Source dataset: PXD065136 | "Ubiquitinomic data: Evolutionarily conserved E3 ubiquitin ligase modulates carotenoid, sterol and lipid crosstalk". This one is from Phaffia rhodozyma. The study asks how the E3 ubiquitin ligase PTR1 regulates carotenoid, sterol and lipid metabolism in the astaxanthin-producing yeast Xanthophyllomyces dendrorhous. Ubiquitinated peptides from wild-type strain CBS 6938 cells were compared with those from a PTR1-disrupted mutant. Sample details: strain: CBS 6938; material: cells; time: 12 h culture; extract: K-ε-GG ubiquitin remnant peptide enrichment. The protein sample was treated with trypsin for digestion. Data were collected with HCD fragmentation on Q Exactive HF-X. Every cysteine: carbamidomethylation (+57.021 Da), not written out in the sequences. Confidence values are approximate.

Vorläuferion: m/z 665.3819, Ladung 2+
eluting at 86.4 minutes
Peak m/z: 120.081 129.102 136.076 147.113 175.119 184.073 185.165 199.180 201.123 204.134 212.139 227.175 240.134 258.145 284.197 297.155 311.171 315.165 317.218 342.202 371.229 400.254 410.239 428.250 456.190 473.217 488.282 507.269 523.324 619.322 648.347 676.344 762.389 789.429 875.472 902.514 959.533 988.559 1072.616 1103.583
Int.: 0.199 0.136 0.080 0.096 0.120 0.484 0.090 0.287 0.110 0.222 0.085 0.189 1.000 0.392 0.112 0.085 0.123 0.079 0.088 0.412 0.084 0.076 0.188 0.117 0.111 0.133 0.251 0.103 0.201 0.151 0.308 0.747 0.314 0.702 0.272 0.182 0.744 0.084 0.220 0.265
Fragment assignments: 129.102 -> y1-H2O; 147.113 -> y1; 199.180 -> int. II-CO; 201.123 -> int. TV; 204.134 -> y2; 227.175 -> int. II; 240.134 -> b3-H2O; 258.145 -> b3; 284.197 -> int. LGI; 317.218 -> y3; 371.229 -> b4; 400.254 -> a5; 410.239 -> b5-H2O; 428.250 -> b5; 488.282 -> y5; 523.324 -> b6-H2O; 619.322 -> y6; 676.344 -> y7; 789.429 -> y8; 902.514 -> y9; 959.533 -> y10; 1072.616 -> y11
Candidate peptides:
1. GTVLGIIGMGNIGK [0.99]
Molecular formula: C58H104N16O17S
Calculated mass: 1328.7486 Da
Precursor error: +0.5 ppm
Intensity explained: 65%
Bond coverage: 10 of 13
Source protein: Glycerate-and formate-dehydrogenase (A0A0F7SL99)
Protein's organism: Phaffia rhodozyma
Stretches of unproven order: G1-V3, G10-N11